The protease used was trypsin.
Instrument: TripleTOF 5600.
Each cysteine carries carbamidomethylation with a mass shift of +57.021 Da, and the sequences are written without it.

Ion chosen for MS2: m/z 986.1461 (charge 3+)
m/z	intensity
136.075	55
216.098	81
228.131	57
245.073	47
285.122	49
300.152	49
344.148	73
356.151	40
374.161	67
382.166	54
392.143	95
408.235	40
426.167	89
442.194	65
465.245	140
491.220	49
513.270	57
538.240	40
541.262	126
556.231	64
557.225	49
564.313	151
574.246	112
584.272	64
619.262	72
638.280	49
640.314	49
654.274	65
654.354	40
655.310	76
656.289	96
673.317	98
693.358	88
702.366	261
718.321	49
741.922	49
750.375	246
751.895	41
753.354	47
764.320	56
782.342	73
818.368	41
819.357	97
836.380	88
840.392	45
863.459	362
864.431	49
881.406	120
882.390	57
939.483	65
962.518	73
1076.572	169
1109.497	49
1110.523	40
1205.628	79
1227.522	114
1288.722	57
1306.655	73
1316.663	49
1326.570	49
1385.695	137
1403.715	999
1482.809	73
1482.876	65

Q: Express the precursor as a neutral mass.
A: Taking the proton mass 1.00728 off the m/z and then multiplying by 3 gives 2955.416 Da.

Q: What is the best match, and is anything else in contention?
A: {"ASNTAEVYFDEVQVPTENVLGEVGGGFK": 0.99}

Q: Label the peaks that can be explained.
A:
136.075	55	imm. Y
216.098	81	internal NT
228.131	57	none
245.073	47	none
285.122	49	none
300.152	49	none
344.148	73	none
356.151	40	b4-18
374.161	67	b4
382.166	54	none
392.143	95	internal FDE
408.235	40	none
426.167	89	internal YFD
442.194	65	internal PTEN
465.245	140	y5
491.220	49	none
513.270	57	none
538.240	40	none
541.262	126	internal PTENV
556.231	64	b6-18
557.225	49	b6-17
564.313	151	y6
574.246	112	b6
584.272	64	none
619.262	72	none
638.280	49	none
640.314	49	none
654.274	65	none
654.354	40	none
655.310	76	b7-18
656.289	96	b7-17
673.317	98	b7
693.358	88	y7
702.366	261	y14^2+
718.321	49	none
741.922	49	none
750.375	246	y8
751.895	41	y15^2+
753.354	47	none
764.320	56	none
782.342	73	none
818.368	41	b8-18
819.357	97	b8-17
836.380	88	b8
840.392	45	none
863.459	362	y9
864.431	49	none
881.406	120	none
882.390	57	none
939.483	65	none
962.518	73	y10
1076.572	169	y11
1109.497	49	none
1110.523	40	none
1205.628	79	y12
1227.522	114	b11
1288.722	57	none
1306.655	73	y13
1316.663	49	none
1326.570	49	b12
1385.695	137	y14-18
1403.715	999	y14
1482.809	73	none
1482.876	65	none

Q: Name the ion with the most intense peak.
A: The peak at m/z 1403.715 is assigned to y14, which represents the last 14 residues (PTENVLGEVGGGFK), charge 1+.

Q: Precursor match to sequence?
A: With a calculated m/z of 986.1452, the error comes to +0.9 ppm.